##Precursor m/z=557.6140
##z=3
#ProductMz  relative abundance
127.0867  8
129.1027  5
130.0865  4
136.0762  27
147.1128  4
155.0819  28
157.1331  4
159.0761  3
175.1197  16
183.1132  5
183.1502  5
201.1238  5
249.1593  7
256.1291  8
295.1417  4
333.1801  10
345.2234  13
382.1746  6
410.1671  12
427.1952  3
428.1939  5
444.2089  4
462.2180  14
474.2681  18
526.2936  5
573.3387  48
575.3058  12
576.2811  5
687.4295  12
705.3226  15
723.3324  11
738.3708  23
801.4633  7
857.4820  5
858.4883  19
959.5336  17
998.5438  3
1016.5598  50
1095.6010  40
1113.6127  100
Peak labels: 147.1128 [y1+]; 333.1801 [y3+]; 462.2180 [y4+]; 575.3058 [y5+]; 738.3708 [y6+]; 723.3324 [b6+]; 129.1027 [y1-H2O+]; 130.0865 [y1-NH3+]; 444.2089 [y4-H2O+]; 576.2811 [b5-H2O+]; 705.3226 [b6-H2O+]; 201.1238 [a2+]; 136.0762 [immonium Y]
Ranking: {"EVVHEEPIYIEGEK": "90%"}
Molecular formula: C75H115N17O26 | Monoisotopic mass: 1669.8199 Da | Explained intensity: 24% | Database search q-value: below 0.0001 | Protein's organism: Bacillus subtilis

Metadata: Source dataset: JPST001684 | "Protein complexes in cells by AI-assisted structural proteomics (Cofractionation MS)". Species sampled: Bacillus subtilis subsp. subtilis str. 168. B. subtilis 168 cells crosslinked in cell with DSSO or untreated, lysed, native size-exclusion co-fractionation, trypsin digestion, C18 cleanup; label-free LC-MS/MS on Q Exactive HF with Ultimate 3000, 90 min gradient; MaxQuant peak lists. Sample conditions: strain: 168. Digestion: trypsin.